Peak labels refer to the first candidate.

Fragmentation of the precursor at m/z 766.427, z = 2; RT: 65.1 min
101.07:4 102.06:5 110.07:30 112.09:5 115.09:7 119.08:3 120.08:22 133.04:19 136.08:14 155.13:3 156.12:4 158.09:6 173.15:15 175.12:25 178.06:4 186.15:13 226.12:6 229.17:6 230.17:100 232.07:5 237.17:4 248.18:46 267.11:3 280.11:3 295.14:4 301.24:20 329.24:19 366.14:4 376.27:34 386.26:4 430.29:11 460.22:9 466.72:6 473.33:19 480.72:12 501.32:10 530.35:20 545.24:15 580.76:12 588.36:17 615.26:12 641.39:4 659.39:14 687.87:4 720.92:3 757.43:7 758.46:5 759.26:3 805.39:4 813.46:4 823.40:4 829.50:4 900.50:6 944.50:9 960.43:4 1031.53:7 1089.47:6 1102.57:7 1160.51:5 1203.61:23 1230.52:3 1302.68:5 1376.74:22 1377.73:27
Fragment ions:
230.17: whole tag
175.12: y1
1203.61: y11
301.24: a1
133.04: imm(C(cam))
329.24: b1
473.33: a3
588.36: b4
430.29: b2
501.32: b3
944.50: y8
1102.57: y10
757.43: parent-H2O++
1031.53: y9
158.09: y1-NH3
900.50: b7
112.09: imm(R-NH3)
101.07: imm(Q)
813.46: b6
Peptide call: (tmt)-VTASPQSLC(cam)ALR
Match probability: 0.99
Mods: a TMT 6/10/11-plex tag on the N-terminus and carbamidomethylation on C9
Formula: C62[13C]4H115N18[15N]O20S
Intensity explained: 42%
Cleavages seen: 7 of 11
From protein: Alpha-2-macroglobulin (A2M, Q7SIH1)
Observed mass: 1530.839 Da
Stretches of unproven order: P5-Q6, L8-L11

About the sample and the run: Species sampled: Bos taurus. Conditions of this sample: strain: Holstein; material: blood plasma. Digested with trypsin. Measurements were performed with Q Exactive Plus as the instrument.